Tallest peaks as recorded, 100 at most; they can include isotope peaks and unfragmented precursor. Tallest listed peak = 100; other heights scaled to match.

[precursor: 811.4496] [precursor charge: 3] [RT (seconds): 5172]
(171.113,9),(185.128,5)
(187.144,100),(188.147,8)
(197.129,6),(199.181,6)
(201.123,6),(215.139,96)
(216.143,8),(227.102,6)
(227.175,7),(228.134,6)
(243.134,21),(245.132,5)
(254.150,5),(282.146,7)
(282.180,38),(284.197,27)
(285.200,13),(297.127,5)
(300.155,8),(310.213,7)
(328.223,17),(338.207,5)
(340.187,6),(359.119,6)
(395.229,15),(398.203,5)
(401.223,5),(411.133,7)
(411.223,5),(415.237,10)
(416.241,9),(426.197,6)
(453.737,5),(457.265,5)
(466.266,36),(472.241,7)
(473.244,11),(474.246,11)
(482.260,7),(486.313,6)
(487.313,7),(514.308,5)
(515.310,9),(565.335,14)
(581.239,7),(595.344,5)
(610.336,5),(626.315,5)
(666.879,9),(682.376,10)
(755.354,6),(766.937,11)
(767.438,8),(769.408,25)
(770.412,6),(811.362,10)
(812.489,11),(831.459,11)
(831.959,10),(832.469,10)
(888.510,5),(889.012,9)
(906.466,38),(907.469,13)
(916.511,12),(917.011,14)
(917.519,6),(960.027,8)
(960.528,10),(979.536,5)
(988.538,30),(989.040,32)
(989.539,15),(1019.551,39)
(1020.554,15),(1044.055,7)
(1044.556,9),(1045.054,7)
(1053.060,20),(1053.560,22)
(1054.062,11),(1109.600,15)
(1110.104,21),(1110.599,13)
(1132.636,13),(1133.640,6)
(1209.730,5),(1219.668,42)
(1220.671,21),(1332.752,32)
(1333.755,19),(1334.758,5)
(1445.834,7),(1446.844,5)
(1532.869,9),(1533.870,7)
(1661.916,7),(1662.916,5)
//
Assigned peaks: y1 at 185.128; y2 at 282.180; y3 at 411.223; y4 at 482.260; y5 at 595.344; y6 at 682.376; y7 at 769.408; y8 at 906.466; y8++ at 453.737; y9 at 1019.551; y10 at 1132.636; y11 at 1219.668; y11++ at 610.336; y12 at 1332.752; y12++ at 666.879; y13 at 1445.834; y14 at 1532.869; y14++ at 766.937; y15 at 1661.916; y15++ at 831.459; y17++ at 916.511; y18++ at 960.027; y19++ at 988.538; y20++ at 1053.060; y21++ at 1109.600; b2 at 215.139; b3 at 328.223; b4 at 457.265; y19-H2O++ at 979.536; y20-H2O++ at 1044.055; b2-H2O at 197.129; b3-H2O at 310.213; a2 at 187.144; int(GL) at 171.113; int(LL-CO) at 199.181; int(SI) at 201.123; int(EP) at 227.102; int(LL) at 227.175; int(LE) at 243.134; int(LEG-H2O) at 282.146; int(LEG) at 300.155; a2 M+1 at 188.147; b2 M+1 at 216.143; y14++ M+1 at 767.438; y7 M+1 at 770.412; y15++ M+1 at 831.959; y8 M+1 at 907.469; y17++ M+1 at 917.011; y17++ M+2 at 917.519; y18++ M+1 at 960.528; y19++ M+1 at 989.040; y19++ M+2 at 989.539; y9 M+1 at 1020.554; y20-H2O++ M+1 at 1044.556; y20-H2O++ M+2 at 1045.054; y20++ M+1 at 1053.560; y20++ M+2 at 1054.062; y21++ M+1 at 1110.104; y21++ M+2 at 1110.599; y10 M+1 at 1133.640; y11 M+1 at 1220.671; y12 M+1 at 1333.755; y12 M+2 at 1334.758; y13 M+1 at 1446.844; y14 M+1 at 1533.870; y15 M+1 at 1662.916
Best hit: TLLEGSGLESIISIIHSSLAEPR[Label:13C(6)15N(4)] (prob. 0.99)
PTMs: a heavy SILAC label on R23; Elemental formula: C100[13C]6H180N24[15N]4O36; Calculated monoisotopic mass: 2431.3198 Da; Error: +3.0 ppm; Explained intensity: 77%; Stretches of unproven order: T1-L2, G7-L8

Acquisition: The protease here was trypsin. MS instrument: Q Exactive HF | fragmentation: HCD.